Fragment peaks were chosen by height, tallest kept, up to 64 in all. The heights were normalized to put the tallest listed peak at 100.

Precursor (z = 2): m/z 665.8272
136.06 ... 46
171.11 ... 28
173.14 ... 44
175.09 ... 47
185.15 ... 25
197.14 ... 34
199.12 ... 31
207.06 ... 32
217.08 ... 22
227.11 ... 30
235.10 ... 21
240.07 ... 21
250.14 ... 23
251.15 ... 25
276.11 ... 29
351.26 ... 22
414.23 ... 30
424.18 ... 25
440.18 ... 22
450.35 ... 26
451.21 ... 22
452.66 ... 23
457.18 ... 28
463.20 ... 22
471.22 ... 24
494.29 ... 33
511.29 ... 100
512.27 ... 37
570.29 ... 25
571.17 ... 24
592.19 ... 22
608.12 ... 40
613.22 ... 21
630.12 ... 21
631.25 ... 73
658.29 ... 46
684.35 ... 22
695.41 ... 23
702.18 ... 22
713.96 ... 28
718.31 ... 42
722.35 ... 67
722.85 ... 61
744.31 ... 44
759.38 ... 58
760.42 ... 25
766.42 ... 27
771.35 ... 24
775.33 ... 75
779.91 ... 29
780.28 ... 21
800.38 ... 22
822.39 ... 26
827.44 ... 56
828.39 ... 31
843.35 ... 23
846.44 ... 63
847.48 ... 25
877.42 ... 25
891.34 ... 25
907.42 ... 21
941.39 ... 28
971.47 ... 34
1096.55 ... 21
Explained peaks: 175.09 (y1); 414.23 (y4); 511.29 (y5); 658.29 (y6); 759.38 (y7); 846.44 (y8); 1096.55 (y10); 592.19 (y11++); 235.10 (b2); 217.08 (b2-H2O); 207.06 (a2); 457.18 (a4); 136.06 (imm(Y)); 512.27 (y5 iso1); 760.42 (y7 iso1); 847.48 (y8 iso1)
Putative IDs: {"FSSYSTFPPAAR": "secure, 99%"}
Modifications: none
Formula: C62H87N15O18
Calculated monoisotopic mass: 1329.6354 Da
Mass error: +3.4 ppm
Cleavages seen: 8 of 11
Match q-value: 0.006
Protein match: Phenylalanine--tRNA ligase beta subunit (pheT, Q113M0)
Residues: 719-730
Organism: Trichodesmium erythraeum
Observed mass: 1329.640 Da

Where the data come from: Source species: Trichodesmium erythraeum IMS101. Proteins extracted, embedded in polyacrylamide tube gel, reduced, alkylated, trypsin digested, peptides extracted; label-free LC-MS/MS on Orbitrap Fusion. Digestion enzyme: trypsin. Spectra were acquired on Orbitrap Fusion. MS2 resolution: low (0.5 m/z tolerance).